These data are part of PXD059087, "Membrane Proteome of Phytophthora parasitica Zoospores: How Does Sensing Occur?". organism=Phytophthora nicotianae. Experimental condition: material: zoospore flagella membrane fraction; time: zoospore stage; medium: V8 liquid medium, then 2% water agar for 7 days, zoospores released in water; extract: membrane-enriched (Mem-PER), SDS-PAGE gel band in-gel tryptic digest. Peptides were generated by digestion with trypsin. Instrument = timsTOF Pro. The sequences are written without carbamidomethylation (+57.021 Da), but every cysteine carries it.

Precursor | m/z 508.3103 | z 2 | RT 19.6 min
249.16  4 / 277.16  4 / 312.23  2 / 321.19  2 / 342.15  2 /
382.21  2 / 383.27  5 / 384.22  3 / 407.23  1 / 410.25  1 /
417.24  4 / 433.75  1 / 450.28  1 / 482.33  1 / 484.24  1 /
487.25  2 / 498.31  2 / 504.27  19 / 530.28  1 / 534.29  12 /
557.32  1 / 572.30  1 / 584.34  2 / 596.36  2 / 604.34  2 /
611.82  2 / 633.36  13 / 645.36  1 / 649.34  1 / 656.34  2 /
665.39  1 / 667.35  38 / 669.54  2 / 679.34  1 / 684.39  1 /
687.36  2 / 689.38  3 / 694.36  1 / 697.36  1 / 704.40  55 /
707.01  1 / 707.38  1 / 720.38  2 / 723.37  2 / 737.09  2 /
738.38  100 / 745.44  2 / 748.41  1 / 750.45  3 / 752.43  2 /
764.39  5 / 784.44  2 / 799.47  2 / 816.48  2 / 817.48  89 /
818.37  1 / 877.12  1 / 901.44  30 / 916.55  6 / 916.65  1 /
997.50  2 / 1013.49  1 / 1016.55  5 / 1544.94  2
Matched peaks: y5 534.29 | y6 +V 633.36 | y7 +A 704.40 | y8 +L 817.48 | y9 +V 916.55 | b3 +VVL 312.23 | b4 +A 383.27 | b5 +V 482.33 | y7-17 687.36 | y8-18 799.47
Putative peptide: VVLAVNVSSK 99%
Mods: none
Elemental formula: C45H82N12O14
Calculated monoisotopic mass: 1014.6073 Da
Mass error: -1.3 ppm
Backbone bonds with an ion: 5 of 9
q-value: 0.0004
Order not fixed by the main ion series: N6-K10